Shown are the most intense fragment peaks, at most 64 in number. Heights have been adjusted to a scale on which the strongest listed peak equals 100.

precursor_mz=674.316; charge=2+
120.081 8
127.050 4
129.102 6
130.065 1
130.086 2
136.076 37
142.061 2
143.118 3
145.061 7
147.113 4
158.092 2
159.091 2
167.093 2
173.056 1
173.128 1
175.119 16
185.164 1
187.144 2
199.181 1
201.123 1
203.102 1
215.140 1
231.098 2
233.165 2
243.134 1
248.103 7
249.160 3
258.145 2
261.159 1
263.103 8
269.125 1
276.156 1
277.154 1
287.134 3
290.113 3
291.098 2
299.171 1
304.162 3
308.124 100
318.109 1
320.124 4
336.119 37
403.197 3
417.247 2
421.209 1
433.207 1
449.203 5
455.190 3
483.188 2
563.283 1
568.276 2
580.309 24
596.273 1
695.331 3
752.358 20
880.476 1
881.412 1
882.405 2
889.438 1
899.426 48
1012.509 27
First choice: [Carbamidomethyl]-DYIFGDYIER - tentative, 60% / D[Carbamidomethyl]YIFGDYIER - doubtful, 30%
Localization is not certain.
Measured neutral mass: 1346.617 Da
Fragment annotation under the best match:
120.081 8 Imm-F
127.050 4 ?
129.102 6 ?
130.065 1 ?
130.086 2 ?
136.076 37 Imm-Y
142.061 2 ?
143.118 3 ?
145.061 7 a1
147.113 4 ?
158.092 2 y1-NH3
159.091 2 ?
167.093 2 ?
173.056 1 b1
173.128 1 ?
175.119 16 y1
185.164 1 ?
187.144 2 ?
199.181 1 ?
201.123 1 ?
203.102 1 ?
215.140 1 int(IE-CO)
231.098 2 ?
233.165 2 int(IF-CO)
243.134 1 int(IE)
248.103 7 ?
249.160 3 int(YI-CO)
258.145 2 ?
261.159 1 int(IF)
263.103 8 ?
269.125 1 ?
276.156 1 ?
277.154 1 int(YI)
287.134 3 y2-NH3
290.113 3 ?
291.098 2 ?
299.171 1 ?
304.162 3 y2
308.124 100 a2
318.109 1 b2-H2O
320.124 4 int(FGD)
336.119 37 b2
403.197 3 ?
417.247 2 y3
421.209 1 a3
433.207 1 int(IFGD)
449.203 5 b3
455.190 3 ?
483.188 2 int(FGDY)
563.283 1 y4-NH3
568.276 2 a4
580.309 24 y4
596.273 1 b4
695.331 3 y5
752.358 20 y6
880.476 1 ?
881.412 1 y7-H2O
882.405 2 y7-NH3
889.438 1 ?
899.426 48 y7
1012.509 27 y8

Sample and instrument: Digestion of the proteins employed trypsin. Instrument = Q Exactive HF; fragmentation = HCD.